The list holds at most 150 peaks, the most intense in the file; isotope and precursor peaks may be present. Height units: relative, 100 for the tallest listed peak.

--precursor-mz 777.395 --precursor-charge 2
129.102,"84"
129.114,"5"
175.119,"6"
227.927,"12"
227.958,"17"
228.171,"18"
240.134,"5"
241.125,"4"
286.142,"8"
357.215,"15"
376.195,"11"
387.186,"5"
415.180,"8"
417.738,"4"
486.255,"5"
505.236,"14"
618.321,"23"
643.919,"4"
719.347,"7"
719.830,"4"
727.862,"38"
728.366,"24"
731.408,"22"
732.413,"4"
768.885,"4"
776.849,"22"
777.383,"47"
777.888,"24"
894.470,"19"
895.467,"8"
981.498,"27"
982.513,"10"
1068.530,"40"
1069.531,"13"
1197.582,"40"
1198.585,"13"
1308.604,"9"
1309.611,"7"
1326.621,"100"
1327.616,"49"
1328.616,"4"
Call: VKEESSYLLESNR
Probability correct: 99%
Other possibilities: nothing close
Share of listed intensity explained: 68%
Bonds covered: 11 of 12
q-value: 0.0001
Residues whose order the peaks leave open: S11-N12
Identified fragments: 129.114 -> Imm-R | 175.119 -> y1 | 228.171 -> b2 | 357.215 -> b3 | 376.195 -> y3 | 387.186 -> int(KEE) | 486.255 -> b4 | 505.236 -> y4 | 618.321 -> y5 | 719.347 -> y12-NH3^2 | 727.862 -> y12^2 | 728.366 -> y12^2+i | 731.408 -> y6 | 732.413 -> y6+i | 768.885 -> p-NH3^2 | 894.470 -> y7 | 895.467 -> y7+i | 981.498 -> y8 | 1068.530 -> y9 | 1069.531 -> y9+i | 1197.582 -> y10 | 1198.585 -> y10+i | 1308.604 -> y11-H2O | 1309.611 -> y11-H2O+i | 1326.621 -> y11 | 1327.616 -> y11+i | 1328.616 -> y11+2i

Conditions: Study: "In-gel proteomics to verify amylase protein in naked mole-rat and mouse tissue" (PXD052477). The study's record names Mus musculus and Heterocephalus glaber. Experimental condition: extract: in-gel tryptic digest. Digestion: trypsin. These are HCD spectra acquired on Orbitrap Exploris 480.